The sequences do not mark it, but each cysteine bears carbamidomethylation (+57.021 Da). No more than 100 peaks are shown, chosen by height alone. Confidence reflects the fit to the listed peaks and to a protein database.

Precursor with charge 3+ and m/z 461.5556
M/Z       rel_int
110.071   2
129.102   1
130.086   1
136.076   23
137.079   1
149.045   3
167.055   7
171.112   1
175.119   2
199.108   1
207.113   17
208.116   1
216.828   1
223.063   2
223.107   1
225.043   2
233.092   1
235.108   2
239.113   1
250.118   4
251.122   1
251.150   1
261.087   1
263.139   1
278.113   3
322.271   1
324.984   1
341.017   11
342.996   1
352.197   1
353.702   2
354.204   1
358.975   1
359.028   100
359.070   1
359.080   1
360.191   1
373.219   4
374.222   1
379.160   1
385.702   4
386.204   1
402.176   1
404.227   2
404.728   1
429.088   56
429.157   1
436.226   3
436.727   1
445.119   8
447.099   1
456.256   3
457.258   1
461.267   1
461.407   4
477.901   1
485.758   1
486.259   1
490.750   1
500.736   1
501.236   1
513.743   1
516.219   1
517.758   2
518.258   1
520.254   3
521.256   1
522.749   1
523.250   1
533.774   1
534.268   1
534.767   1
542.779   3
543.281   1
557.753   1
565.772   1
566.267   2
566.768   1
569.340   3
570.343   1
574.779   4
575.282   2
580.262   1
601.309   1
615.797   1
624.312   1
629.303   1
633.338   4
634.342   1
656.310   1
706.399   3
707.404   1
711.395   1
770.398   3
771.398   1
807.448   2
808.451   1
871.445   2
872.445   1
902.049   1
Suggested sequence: AYNYTHLM(ox)PTR, firm, 99%
Modifications: oxidation on M8 | Monoisotopic mass: 1381.6449 Da | Backbone bonds with an ion: 9 of 10 | Precursor neutral mass: 1381.645 Da
Interpreted peaks: 136.076 Imm-Y, 207.113 a2, 373.219 y3, 385.702 y6(2+), 633.338 y5, 574.779 y9(2+), 706.399 y6-CH4SO, 456.256 y4-CH4SO, 569.340 y5-CH4SO, 542.779 y9-CH4SO(2+), 770.398 y6, 520.254 y4, 436.226 y7(2+), 807.448 y7-CH4SO, 235.108 b2, 353.702 y6-CH4SO(2+), 871.445 y7, 575.282 y9(2+) isotope, 110.071 Imm-H, 404.227 y7-CH4SO(2+), 517.758 y8(2+), 566.267 y9-NH3(2+), 175.119 y1, 404.728 y7-CH4SO(2+) isotope, 208.116 a2 isotope, 436.727 y7(2+) isotope, 137.079 Imm-Y isotope, 386.204 y6(2+) isotope, 543.281 y9-CH4SO(2+) isotope, 566.768 y9-NH3(2+) isotope, 808.451 y7-CH4SO isotope, 707.404 y6-CH4SO isotope, 518.258 y8(2+) isotope, 634.342 y5 isotope, 485.758 y8-CH4SO(2+), 656.310 y10(2+), 457.258 y4-CH4SO isotope, 402.176 internal YTH, 872.445 y7 isotope, 565.772 y9-H2O(2+), 352.197 internal THL, 771.398 y6 isotope, 570.343 y5-CH4SO isotope, 521.256 y4 isotope, 516.219 internal NYTH, 354.204 y6-CH4SO(2+) isotope, 379.160 internal NYT, 374.222 y3 isotope, 486.259 y8-CH4SO(2+) isotope, 624.312 y10-CH4SO(2+)

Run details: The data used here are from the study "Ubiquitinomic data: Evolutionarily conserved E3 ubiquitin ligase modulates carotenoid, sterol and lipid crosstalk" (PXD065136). Sample source (organism): Phaffia rhodozyma. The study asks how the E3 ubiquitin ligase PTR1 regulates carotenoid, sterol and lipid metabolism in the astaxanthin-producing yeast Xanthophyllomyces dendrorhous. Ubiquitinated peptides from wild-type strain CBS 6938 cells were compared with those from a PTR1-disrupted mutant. Proteins were proteolysed with trypsin. Acquired on Q Exactive HF-X with HCD.